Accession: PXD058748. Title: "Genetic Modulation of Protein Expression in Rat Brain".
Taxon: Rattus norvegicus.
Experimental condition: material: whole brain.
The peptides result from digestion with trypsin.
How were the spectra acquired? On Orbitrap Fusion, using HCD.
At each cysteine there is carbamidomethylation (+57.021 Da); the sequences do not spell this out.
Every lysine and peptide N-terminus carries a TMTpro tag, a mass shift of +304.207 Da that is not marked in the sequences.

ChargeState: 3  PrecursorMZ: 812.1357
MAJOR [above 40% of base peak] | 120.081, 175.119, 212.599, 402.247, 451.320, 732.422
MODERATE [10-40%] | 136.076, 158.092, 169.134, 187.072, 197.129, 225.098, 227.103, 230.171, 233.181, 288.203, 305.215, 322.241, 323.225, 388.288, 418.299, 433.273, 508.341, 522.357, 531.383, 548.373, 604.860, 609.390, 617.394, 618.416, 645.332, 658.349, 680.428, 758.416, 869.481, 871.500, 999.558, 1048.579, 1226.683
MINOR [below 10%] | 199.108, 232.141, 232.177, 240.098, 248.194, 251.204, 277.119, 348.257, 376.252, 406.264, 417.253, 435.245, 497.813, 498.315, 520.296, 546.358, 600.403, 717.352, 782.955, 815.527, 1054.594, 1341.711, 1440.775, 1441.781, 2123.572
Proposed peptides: {"KQEVDVQQLIQDAVGR": "secure"}
Mass error: +0.7 ppm; Share of listed intensity explained: 26%; Bonds covered: 10 of 15; Species: Rattus norvegicus; Measured neutral mass: 2433.385 Da; Order not shown by the fragments: K1-E3, V6-Q7, Q11-D12, A13-V14
Explained peaks: y1-NH3 (158.092), y1 (175.119), y2 (232.141), whole tag (305.215), y4 (402.247), b3^2 (497.813), b3^2 isotope (498.315), b5^2 (604.860), y6 (645.332), y7 (758.416), y8 (871.500), y9 (999.558), y11 (1226.683), y12 (1341.711), y13 (1440.775), y13 isotope (1441.781)